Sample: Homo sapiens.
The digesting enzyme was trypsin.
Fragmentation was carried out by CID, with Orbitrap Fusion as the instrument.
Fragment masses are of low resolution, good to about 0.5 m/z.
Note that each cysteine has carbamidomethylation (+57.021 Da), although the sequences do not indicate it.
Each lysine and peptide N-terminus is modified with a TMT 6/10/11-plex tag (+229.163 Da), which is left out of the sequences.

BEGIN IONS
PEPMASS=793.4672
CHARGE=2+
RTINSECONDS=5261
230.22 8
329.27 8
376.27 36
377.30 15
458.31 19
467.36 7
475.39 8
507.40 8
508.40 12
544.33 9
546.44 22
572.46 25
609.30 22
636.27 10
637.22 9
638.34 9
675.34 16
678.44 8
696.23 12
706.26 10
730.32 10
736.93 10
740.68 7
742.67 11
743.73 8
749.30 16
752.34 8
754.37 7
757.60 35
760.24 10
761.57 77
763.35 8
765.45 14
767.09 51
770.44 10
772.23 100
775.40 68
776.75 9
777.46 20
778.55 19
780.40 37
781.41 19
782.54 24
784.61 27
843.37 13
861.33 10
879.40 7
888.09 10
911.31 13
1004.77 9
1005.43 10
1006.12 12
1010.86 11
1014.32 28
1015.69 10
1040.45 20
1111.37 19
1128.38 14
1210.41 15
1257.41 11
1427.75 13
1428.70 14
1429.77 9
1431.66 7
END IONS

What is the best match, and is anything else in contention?
VENPLEEAVK
Probability: 99%

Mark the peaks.
329.27 is b1 | 376.27 is y1 | 458.31 is b2 or y2-NH3 | 475.39 is y2 | 544.33 is a3 | 546.44 is y3 | 572.46 is b3 | 675.34 is y4 | 754.37 is a5 | 765.45 is b5-NH3 | 782.54 is b5 | 784.61 is p-H2O 2+ | 911.31 is b6 | 1014.32 is y7 | 1040.45 is b7 | 1111.37 is b8 | 1128.38 is y8 | 1210.41 is b9 | 1257.41 is y9

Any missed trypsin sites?
No missed sites.